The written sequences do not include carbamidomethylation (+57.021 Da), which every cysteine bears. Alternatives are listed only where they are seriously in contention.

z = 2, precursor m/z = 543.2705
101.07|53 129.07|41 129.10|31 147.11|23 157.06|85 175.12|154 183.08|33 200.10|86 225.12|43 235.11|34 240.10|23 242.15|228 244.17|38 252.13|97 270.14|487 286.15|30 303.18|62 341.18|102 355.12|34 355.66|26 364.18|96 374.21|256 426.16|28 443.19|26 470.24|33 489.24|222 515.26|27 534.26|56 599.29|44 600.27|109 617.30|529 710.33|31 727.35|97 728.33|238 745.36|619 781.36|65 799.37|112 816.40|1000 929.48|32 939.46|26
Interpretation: (fo)-QIAQQDAQR (90%)
Precursor mass error: +0.3 ppm; Intensity explained: 91%; Bonds covered: 8 of 8; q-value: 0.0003; Source protein: Prohibitin-2 (PHB2, P50085); Residues: 218-226; Residues the ladder does not order: none
Fragment annotation: [(175.12, "y1"), (303.18, "y2"), (374.21, "y3"), (489.24, "y4"), (617.30, "y5"), (745.36, "y6"), (816.40, "y7"), (929.48, "y8"), (157.06, "b1"), (270.14, "b2"), (341.18, "b3"), (286.15, "y2-NH3"), (599.29, "y5-H2O"), (600.27, "y5-NH3"), (727.35, "y6-H2O"), (728.33, "y6-NH3"), (364.18, "y6-H2O 2+"), (799.37, "y7-NH3"), (252.13, "b2-H2O"), (129.07, "a1"), (242.15, "a2"), (534.26, "p-H2O 2+"), (200.10, "AQ internal"), (443.19, "AQQD internal"), (101.07, "Q immonium")]

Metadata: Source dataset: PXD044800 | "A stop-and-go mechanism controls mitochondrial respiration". Organism(s): Saccharomyces cerevisiae. Recorded for this sample: material: mitochondria. The digesting enzyme was trypsin. Which instrument? Orbitrap Exploris 480.